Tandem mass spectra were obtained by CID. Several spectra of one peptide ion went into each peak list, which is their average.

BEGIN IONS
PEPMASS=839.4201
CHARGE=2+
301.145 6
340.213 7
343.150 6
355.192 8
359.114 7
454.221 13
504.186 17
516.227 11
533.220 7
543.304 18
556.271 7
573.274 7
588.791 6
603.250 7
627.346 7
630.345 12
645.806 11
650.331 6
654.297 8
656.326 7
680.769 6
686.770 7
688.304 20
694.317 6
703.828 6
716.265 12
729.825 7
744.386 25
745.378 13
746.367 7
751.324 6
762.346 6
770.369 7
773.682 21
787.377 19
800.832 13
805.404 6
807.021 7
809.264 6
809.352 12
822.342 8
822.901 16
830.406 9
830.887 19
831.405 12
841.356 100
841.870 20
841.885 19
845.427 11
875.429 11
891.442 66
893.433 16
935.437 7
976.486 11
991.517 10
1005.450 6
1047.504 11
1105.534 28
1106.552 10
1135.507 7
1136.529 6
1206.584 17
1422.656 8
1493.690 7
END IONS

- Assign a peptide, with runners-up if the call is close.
  AIASETDVFNSPEVAK
Posterior probability: 0.99
Alternative assignments: -

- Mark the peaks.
  b5-18 at 454.221; y5 at 543.304; b6 at 573.274; y6 at 630.345; b7 at 688.304; y7 at 744.386; y7 M+1 at 745.378; b8 at 787.377; precursor-18^2 at 830.406; precursor-17^2 at 830.887; y8 at 891.442; y10 at 1105.534; y10 M+1 at 1106.552; b11 at 1135.507; b11 M+1 at 1136.529; y11 at 1206.584; y13 at 1422.656; y14 at 1493.690

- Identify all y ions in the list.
  y5, y6, y7, y8, y10, y11, y13 and y14.

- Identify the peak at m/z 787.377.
  That peak, m/z 787.377, is b8: the first 8 residues (AIASETDV), charge 1+.

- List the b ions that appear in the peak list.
  b6, b7, b8 and b11.